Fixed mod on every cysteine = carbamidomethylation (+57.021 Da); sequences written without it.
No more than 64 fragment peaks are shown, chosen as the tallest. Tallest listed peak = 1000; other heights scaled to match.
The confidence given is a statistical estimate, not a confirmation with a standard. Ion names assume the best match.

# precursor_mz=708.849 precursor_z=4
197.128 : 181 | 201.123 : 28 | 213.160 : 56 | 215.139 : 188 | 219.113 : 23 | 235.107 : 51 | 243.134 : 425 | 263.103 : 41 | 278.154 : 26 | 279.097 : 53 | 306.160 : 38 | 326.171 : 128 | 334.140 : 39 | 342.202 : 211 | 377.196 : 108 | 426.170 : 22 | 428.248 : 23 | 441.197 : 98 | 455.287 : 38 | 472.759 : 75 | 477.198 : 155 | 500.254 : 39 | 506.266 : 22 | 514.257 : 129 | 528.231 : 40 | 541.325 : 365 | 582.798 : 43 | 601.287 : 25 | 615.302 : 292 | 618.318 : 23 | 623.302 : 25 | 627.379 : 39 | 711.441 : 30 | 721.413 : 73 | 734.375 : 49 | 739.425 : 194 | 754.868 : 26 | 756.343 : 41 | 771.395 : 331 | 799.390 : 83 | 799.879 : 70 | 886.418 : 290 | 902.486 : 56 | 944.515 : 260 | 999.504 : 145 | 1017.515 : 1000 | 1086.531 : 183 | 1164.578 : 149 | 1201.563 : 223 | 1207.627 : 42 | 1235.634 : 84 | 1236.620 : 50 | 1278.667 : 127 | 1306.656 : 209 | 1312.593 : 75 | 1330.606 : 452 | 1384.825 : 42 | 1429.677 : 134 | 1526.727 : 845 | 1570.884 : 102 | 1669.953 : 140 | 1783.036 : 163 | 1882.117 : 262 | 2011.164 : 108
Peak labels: 306.160: y2 +MR; 377.196: y3 +A; 514.257: y4 +H; 615.302: y5 +T; 771.395: y7 +GV; 886.418: y8 +D; 999.504: y9 +L; 500.254: y9(2+); 1086.531: y10 +S; 1201.563: y11 +D; 601.287: y11(2+); 1330.606: y12 +E; 1429.677: y13 +V; 1526.727: y14 +P; 799.390: y15(2+) +A; 541.325: b4; 739.425: b6 +PT; 902.486: b7 +Y; 1017.515: b8 +D; 1164.578: b9 +F; 582.798: b9(2+); 1235.634: b10 +A; 618.318: b10(2+); 1306.656: b11 +A; 1312.593: y12-H2O; 754.868: y14-H2O(2+); 721.413: b6-H2O; 1207.627: a10; 1278.667: a11; 197.128: PV internal; 201.123: SL internal; 219.113: FA internal; 235.107: DF-CO internal; 263.103: DF internal; 279.097: YD internal; 326.171: PVE internal; 334.140: DFA internal; 441.197: PVED internal; 477.198: PTYD internal; 528.231: PVEDS internal
ID: VRVWPTYDFAAPVEDSLDGVTHAMR (almost certain)
Mods: none | Elemental formula: C127H190N34O38S | Share of listed intensity explained: 73% | Cleavages seen: 18 of 24 | Source protein: Glutamate--tRNA ligase (gltX, A0A060HN78) | Protein's organism: Nitrososphaera viennensis | Precursor neutral mass: 2831.367 Da | Order not shown by the fragments: V1-W4, P5-T6, G19-V20, M24-R25

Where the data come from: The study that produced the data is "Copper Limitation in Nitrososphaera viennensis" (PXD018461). The sample derives from Nitrososphaera viennensis EN76. Protein cleavage by trypsin. These spectra were measured on Q Exactive Plus. Note that fragments of known charge are reported as if singly charged.